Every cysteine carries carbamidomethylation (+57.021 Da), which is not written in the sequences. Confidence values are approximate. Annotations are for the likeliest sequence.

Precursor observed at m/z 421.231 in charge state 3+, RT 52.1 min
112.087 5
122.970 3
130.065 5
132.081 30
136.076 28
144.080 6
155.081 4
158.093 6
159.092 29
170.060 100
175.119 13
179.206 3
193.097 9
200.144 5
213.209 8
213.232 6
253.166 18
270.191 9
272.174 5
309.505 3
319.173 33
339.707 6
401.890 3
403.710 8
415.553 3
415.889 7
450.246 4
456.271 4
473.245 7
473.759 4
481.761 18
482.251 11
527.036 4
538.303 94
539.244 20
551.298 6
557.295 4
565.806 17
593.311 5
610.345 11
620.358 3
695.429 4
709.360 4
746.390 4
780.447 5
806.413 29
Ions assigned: 538.303 is y10^2+, 319.173 is y3, 806.413 is y8, 159.092 is Imm-W, 136.076 is Imm-Y, 481.761 is y9^2+, 175.119 is y1, 610.345 is b5, 270.191 is internal-IR, 403.710 is y8^2+, 473.245 is y9-NH3^2+, 158.093 is y1-NH3, 272.174 is a2, 112.087 is Imm-R-NH3, 593.311 is b5-NH3, 780.447 is b7, 155.081 is internal-PG, 709.360 is y7, 456.271 is b3, 415.553 is precursor-NH3^3+
Plausible peptides:
* WIRPGLGYGSR 99%
Mods: none | Formula: C58H88N18O14 | Bond coverage: 8 of 10 | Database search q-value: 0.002 | From protein: Glutathione S-transferase 3, mitochondrial (Mgst3, Q9CPU4) | Taxon: Mus musculus | Cleavage: one end was not made by the enzyme | Order not shown by the fragments: L6-G7, G9-S10

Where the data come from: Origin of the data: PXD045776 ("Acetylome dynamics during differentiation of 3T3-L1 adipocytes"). organism=Mus musculus. Experimental condition: strain: 3T3-L1; material: differentiating adipocyte cells; extract: acetyl-lysine peptide immunoaffinity enrichment. The sample was digested using trypsin. Acquired on Q Exactive HF.